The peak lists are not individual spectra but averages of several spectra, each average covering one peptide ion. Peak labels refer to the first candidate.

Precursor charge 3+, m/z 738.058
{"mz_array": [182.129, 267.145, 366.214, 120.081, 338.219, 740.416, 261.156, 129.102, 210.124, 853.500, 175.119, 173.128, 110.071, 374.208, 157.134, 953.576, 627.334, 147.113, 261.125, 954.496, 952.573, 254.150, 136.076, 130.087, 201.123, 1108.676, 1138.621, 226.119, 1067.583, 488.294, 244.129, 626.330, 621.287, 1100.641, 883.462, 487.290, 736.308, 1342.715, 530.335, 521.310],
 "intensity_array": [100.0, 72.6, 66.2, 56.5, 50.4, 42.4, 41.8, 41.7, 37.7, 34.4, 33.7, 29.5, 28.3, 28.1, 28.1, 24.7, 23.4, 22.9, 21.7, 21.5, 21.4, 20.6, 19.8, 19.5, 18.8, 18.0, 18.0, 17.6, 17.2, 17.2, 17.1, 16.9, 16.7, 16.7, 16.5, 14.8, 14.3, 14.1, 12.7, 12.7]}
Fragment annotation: 175.119 -> y1; 883.462 -> y7; 954.496 -> y8; 1067.583 -> y9; 1138.621 -> y10; 1342.715 -> y12; 254.150 -> b3-H2O; 157.134 -> a2; 110.071 -> Imm-H; 120.081 -> Imm-F
Candidates, best first: {"IASLEDLGAGFALATHDLEIR": "90%"}
Elemental formula: C98H158N26O32
Calculated monoisotopic mass: 2211.1535 Da
Explained intensity: 22%
Bonds covered: 6 of 20
Protein's organism: Escherichia coli
Order taken from the database: I1-A9, G10-F11, T15-I20

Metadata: The analysed material came from Escherichia coli. Ions fragmented via HCD.